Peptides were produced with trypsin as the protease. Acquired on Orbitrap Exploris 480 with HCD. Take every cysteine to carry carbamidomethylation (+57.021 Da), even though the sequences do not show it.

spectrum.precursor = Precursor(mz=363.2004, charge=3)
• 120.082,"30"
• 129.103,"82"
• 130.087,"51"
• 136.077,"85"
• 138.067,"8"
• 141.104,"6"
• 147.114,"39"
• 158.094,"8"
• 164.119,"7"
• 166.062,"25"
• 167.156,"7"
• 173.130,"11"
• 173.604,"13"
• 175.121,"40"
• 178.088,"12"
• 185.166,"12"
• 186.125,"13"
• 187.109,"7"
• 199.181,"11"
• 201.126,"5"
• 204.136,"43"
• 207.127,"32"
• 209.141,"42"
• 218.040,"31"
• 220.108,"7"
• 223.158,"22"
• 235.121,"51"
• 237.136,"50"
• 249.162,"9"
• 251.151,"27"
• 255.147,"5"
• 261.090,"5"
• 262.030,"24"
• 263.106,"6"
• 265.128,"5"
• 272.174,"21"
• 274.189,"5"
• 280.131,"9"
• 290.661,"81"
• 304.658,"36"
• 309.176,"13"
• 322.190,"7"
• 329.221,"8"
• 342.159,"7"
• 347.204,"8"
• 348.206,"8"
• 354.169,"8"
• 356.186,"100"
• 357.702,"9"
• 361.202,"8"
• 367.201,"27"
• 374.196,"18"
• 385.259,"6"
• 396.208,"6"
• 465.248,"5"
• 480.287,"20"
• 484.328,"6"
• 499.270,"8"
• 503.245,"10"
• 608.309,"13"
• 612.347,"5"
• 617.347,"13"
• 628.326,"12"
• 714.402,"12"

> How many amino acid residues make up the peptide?
The peptide has 9 residues.

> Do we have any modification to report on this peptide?
No modifications to list.

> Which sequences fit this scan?
HVHPHLYGK
Assignment confidence: high
Runners-up: -

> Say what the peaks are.
356.186 is b(3)-H2O | 136.077 is imm Y | 129.103 is y(1)-H2O | 130.087 is y(1)-NH3 | 235.121 is int. HP | 237.136 is b(2) | 204.136 is y(2) | 209.141 is a(2) | 147.114 is y(1) | 304.658 is b(5) 2+ | 207.127 is int. HP-CO | 367.201 is y(3) | 251.151 is int. HL | 223.158 is int. HL-CO | 480.287 is y(4) | 374.196 is b(3) | 186.125 is y(2)-H2O | 617.347 is y(5) | 608.309 is b(5) | 309.176 is y(5) 2+ | 714.402 is y(6) | 357.702 is y(6) 2+ | 348.206 is int. PHL | 361.202 is b(6) 2+ | 187.109 is y(2)-NH3